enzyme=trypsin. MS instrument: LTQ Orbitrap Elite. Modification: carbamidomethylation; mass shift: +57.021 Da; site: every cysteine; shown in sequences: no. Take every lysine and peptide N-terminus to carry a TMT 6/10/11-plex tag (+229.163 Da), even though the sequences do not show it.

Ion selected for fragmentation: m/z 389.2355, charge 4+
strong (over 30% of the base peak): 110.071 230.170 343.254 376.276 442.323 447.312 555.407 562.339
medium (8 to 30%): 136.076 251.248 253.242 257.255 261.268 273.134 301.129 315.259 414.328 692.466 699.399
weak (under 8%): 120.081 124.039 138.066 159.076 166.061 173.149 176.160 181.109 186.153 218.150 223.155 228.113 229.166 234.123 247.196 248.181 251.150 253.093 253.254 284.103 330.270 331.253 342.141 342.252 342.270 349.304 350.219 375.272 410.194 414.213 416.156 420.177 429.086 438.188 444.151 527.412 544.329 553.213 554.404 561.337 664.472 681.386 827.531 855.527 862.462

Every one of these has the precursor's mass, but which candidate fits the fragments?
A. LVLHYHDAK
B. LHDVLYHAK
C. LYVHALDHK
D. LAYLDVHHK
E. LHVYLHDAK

The answer is A. Count the b and y ions that match: 10 for A, 3 for B, 2 for C, 2 for D and 6 for E.

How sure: confident
What each peak is: Imm-H (110.071), b1 (343.254), b2 (442.323), y1 (376.276), tag ion (230.170), b3 (555.407), y3 (562.339), y2 (447.312), int. HY-CO (273.134), int. HY (301.129), a1 (315.259), y4 (699.399), b4 (692.466), a2 (414.328), Imm-Y (136.076), y5 (862.462), b5 (855.527), int. LH (251.150), int. HD (253.093), int. YHD (416.156), a4 (664.472), int. LHY (414.213), a5 (827.531), a3 (527.412), int. LH-CO (223.155), y3-H2O (544.329), int. HYHD (553.213), int. HYH (438.188), y4-H2O (681.386), int. VLH (350.219)